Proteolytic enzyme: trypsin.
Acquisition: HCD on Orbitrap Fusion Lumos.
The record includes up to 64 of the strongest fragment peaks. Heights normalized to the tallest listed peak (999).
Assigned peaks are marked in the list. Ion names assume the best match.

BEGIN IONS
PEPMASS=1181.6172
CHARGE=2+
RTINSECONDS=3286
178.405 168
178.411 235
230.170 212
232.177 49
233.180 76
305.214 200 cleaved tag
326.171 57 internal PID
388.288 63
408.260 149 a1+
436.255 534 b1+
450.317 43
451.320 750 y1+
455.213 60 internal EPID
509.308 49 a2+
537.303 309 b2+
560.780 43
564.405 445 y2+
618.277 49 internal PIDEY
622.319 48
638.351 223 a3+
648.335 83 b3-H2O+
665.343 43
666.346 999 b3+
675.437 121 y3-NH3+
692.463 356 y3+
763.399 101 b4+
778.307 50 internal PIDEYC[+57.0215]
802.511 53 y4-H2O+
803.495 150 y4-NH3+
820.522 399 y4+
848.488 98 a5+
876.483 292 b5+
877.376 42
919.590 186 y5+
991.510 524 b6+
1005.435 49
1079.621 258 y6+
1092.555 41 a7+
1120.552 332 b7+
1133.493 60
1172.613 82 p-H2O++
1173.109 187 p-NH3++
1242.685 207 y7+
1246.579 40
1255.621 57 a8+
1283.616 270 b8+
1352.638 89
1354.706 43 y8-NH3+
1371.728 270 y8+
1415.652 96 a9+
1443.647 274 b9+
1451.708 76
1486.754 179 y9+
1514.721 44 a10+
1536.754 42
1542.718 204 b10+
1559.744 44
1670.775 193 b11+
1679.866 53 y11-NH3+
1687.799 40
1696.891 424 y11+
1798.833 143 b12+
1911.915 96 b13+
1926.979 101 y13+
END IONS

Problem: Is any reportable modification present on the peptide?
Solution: Yes. Modification list: a TMTpro tag on the N-terminus, carbamidomethylation on C9 and a TMTpro tag on K14.

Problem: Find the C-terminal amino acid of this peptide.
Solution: K (lysine).

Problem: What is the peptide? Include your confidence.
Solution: {"[+304.2071]-MTEPIDEYC[+57.0215]VQQLK[+304.2071]": 0.99}

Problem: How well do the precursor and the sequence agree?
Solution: -0.3 ppm, based on a calculated m/z of 1181.6176.